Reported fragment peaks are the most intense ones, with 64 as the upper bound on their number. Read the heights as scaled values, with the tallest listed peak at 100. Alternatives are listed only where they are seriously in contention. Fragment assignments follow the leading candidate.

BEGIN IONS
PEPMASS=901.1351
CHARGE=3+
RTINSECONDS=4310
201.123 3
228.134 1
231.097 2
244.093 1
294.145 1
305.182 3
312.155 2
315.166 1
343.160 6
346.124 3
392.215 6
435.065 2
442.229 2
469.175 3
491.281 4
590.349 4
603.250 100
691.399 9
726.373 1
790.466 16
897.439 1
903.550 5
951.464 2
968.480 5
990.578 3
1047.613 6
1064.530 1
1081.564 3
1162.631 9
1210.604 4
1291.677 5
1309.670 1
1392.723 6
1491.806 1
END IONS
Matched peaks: 790.466 y(8)+, 691.399 y(7)+, 1162.631 y(12)+, 1047.613 y(11)+, 1392.723 y(14)+, 392.215 y(4)+, 343.160 b(4)+, 968.480 b(11)+, 903.550 y(9)+, 1291.677 y(13)+, 491.281 y(5)+, 590.349 y(6)+, 1210.604 b(13)+, 201.123 y(2)-NH3+, 990.578 y(10)+, 1081.564 b(12)+, 305.182 y(3)+, 346.124 internal TED, 442.229 b(5)+, 231.097 internal TE, 1064.530 b(12)-NH3+, 315.166 a(4)+, 1309.670 b(14)+, 897.439 b(10)+, 726.373 b(8)+, 228.134 internal NL, 244.093 internal DGA
Ranking:
#1 VDGAVGNLGNAIEVTEDGSIVTVVSSAK, 0.99
Modifications: none
Formula: C114H193N31O44
Precursor error: +0.6 ppm
Explained intensity: 50%
Cleavages seen: 19 of 27
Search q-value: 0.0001
Protein match: Large ribosomal subunit protein eL22B (RPL22B, P56628)
Residues: 43-70
Organism: Saccharomyces cerevisiae
Residues whose order the peaks leave open: V1-A4, G6-L8, G9-N10, S26-K28

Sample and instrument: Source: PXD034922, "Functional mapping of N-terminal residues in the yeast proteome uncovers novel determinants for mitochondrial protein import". Sample from Saccharomyces cerevisiae. Conditions of this sample: strain: BY4741; material: cells; genotype: NAT3-protein A tagged; treatment: bait Nat3p (NatB); extract: IgG affinity purification of translating ribosomes (sel-TRAP). Digest: trypsin. Tandem mass spectra were obtained on Q Exactive by means of HCD fragmentation.